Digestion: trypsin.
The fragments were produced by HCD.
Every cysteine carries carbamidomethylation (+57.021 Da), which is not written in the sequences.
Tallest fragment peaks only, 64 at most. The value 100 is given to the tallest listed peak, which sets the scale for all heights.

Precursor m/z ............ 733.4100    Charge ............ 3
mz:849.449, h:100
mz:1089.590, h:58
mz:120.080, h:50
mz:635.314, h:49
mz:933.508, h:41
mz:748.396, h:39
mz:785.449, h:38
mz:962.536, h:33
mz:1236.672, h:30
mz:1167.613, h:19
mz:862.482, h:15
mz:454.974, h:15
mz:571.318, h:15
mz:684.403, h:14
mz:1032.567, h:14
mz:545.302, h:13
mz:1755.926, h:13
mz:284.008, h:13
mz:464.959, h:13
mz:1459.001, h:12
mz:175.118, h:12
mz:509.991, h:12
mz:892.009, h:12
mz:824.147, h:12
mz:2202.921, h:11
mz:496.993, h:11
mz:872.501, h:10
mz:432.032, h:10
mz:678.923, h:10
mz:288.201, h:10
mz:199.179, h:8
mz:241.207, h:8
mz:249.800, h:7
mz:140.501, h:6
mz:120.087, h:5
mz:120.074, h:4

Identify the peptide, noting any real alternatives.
{"LLGIHEQAAVGFLTLM[Oxidation]EALR": "90%"}

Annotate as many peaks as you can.
175.118 [y1 +R], 288.201 [y2 +L], 635.314 [y5 +M[Oxidation]EA], 748.396 [y6 +L], 849.449 [y7 +T], 962.536 [y8 +L], 862.482 [b8], 933.508 [b9 +A], 1032.567 [b10 +V], 1089.590 [b11 +G], 545.302 [b11^2], 1236.672 [b12 +F], 571.318 [y5-CH4SO], 684.403 [y6-CH4SO], 785.449 [y7-CH4SO], 199.179 [a2], 120.080 [imm(F)]

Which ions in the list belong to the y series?
y1, y2, y5, y6, y7 and y8.

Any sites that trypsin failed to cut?
There are none.

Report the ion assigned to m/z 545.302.
For m/z 545.302, the assignment is b11^2: the first 11 residues (LLGIHEQAAVG), charge 2+.

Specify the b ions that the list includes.
b8, b9, b10, b11 and b12.